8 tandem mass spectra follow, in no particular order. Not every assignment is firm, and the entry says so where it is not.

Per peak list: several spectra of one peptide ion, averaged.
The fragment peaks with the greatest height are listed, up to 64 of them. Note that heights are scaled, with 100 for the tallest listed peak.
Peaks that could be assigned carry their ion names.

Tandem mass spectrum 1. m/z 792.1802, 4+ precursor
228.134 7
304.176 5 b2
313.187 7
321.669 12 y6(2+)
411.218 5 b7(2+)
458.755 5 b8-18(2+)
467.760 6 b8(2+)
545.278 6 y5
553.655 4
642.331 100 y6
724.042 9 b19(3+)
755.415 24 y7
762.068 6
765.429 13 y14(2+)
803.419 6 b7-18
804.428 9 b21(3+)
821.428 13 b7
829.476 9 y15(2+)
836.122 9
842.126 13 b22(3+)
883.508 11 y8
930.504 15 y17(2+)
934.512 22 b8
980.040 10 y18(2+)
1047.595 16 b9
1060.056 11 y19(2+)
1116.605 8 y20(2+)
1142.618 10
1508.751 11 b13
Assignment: FRVPYGTLLC[+57.0215]VSDKPLHGEIKLPGQANR (90%)
Bonds covered: 13 of 27
Taxon: Escherichia coli
Residues the ladder does not order: F1-R2, V3-T7, S12-D13, P15-E19, G24-R28

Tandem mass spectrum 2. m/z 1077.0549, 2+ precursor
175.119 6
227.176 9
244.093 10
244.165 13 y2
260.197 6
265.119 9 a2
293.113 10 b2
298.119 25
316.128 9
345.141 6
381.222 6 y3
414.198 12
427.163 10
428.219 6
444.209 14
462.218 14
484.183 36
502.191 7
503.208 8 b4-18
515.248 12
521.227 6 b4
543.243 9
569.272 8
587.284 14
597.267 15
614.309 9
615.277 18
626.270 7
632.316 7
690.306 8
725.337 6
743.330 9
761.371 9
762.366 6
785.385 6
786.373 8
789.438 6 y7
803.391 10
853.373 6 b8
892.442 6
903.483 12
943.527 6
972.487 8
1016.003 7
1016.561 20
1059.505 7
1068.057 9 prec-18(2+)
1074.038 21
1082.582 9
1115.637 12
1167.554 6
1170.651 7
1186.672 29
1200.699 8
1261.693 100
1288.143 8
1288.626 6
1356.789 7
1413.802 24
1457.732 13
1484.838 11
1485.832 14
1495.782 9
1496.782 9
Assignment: EYLDFAGGIAVLN[+0.9840]TGHLHPK (90%)
Bonds covered: 6 of 19
Taxon: Escherichia coli
Residues the ladder does not order: E1-Y2, L3-D4, F5-G8, I9-N13, T14-L17, P19-K20

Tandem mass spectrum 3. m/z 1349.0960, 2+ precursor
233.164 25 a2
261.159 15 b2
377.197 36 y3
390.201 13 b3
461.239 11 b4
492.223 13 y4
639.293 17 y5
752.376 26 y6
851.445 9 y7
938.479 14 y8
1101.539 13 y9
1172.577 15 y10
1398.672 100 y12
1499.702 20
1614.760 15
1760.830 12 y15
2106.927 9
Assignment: FIEAMDDDFNTPEAYSVLFDMAR (75%); or FIEAMN[+0.9840]DDFNTPEAYSVLFDMAR (5%); or FIEAMNDDFN[+0.9840]TPEAYSVLFDMAR (5%)

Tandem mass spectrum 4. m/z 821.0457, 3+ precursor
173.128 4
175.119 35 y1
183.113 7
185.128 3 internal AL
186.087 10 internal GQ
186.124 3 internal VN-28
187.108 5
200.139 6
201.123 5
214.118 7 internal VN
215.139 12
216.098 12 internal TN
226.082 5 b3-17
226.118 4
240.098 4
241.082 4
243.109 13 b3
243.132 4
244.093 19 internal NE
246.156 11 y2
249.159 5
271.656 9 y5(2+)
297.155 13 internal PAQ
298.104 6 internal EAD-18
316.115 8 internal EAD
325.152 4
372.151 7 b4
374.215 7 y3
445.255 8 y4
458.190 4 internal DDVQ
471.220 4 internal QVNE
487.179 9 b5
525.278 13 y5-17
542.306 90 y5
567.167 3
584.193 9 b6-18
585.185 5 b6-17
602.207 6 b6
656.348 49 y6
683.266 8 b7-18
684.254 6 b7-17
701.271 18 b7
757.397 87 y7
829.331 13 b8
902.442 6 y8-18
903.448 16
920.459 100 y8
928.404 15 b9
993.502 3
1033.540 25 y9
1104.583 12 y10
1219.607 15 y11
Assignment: GGQEDDVQVNEADALYTNPAQAR (99%)
Bonds covered: 18 of 22
Taxon: Escherichia coli
Residues the ladder does not order: G1-Q3, N10-A12

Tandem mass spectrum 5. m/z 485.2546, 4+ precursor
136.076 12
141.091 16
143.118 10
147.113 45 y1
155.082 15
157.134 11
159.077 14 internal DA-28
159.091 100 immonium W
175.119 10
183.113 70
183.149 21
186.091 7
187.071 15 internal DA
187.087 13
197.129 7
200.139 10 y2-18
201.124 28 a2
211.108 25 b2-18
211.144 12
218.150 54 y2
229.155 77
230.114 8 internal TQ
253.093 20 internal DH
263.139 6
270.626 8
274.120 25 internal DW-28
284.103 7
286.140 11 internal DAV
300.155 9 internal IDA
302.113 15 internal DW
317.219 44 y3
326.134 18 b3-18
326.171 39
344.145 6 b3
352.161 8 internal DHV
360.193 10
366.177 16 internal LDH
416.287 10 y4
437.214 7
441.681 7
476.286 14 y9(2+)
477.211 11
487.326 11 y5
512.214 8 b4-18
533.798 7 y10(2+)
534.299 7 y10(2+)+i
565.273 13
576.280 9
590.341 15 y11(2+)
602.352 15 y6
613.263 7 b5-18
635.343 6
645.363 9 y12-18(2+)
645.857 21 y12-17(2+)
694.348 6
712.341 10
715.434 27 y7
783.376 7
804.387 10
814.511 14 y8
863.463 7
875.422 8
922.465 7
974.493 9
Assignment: EVDWTQLDHVIDAVVAK (99%)
Bonds covered: 12 of 16
Taxon: Escherichia coli
Residues the ladder does not order: E1-D3, W4-Q6

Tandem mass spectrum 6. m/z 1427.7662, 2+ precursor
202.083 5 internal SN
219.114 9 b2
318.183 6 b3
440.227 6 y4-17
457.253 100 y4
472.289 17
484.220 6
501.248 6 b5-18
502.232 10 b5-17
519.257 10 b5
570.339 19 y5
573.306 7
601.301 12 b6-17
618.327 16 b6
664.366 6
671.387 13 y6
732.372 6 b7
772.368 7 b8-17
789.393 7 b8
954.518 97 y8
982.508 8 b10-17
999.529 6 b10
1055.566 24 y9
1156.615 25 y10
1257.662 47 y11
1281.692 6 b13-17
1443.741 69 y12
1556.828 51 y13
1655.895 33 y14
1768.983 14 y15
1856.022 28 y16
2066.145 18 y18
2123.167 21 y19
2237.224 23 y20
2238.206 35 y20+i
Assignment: FAVSNVNGPISLVIWTTTPWTLPANR (99%)
Bonds covered: 18 of 25
Taxon: Escherichia coli
Residues the ladder does not order: F1-A2, S4-N5, P9-I10, P19-W20, P23-R26

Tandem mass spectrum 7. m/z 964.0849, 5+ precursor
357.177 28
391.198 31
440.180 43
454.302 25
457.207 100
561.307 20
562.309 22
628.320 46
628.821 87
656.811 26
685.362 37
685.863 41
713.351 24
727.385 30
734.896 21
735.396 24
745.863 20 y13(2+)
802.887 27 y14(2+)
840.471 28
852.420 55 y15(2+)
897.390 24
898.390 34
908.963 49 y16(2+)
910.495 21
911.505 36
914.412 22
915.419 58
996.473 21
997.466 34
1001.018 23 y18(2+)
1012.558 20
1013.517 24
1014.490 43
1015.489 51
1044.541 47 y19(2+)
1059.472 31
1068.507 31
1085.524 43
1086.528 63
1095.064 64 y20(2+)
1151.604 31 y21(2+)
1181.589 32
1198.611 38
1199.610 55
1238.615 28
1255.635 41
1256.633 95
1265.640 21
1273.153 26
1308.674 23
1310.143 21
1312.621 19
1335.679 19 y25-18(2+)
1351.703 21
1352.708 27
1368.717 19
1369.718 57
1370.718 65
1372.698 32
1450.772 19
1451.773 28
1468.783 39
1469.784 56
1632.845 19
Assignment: EYVAAQDPAN[+0.9840]PGVLVLSQFAGAAN[+0.9840]ELTSALIVNPYDRDEVAAALDR (25%); or EYVAAQDPANPGVLVLSQ[+0.9840]FAGAAN[+0.9840]ELTSALIVNPYDRDEVAAALDR (20%); or EYVAAQ[+0.9840]DPAN[+0.9840]PGVLVLSQFAGAANELTSALIVNPYDRDEVAAALDR (10%); or EYVAAQDPAN[+0.9840]PGVLVLSQ[+0.9840]FAGAANELTSALIVNPYDRDEVAAALDR (5%)
Same sequence; the site is what is uncertain.

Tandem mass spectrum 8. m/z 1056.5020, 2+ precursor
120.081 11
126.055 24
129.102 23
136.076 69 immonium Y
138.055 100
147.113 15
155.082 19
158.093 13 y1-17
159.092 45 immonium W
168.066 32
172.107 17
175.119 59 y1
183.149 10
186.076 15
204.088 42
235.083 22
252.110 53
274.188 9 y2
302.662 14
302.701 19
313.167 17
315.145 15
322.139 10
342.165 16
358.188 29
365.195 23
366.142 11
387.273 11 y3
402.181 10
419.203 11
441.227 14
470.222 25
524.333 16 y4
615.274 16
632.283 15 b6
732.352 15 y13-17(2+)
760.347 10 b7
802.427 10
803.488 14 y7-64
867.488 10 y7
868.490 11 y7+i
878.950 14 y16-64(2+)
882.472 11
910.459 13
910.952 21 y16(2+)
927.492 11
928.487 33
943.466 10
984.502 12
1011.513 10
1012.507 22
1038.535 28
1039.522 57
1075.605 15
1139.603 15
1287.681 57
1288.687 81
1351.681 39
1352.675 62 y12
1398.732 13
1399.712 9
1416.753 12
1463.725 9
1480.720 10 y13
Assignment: GAYPGWQPDAN[+0.9840]SPVM[+15.9949]HLVR (90%)
Bonds covered: 8 of 18
Taxon: Escherichia coli
Residues the ladder does not order: G1-Y3, P4-W6, P8-S12, P13-M15

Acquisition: The sample was obtained from Escherichia coli. These are HCD spectra.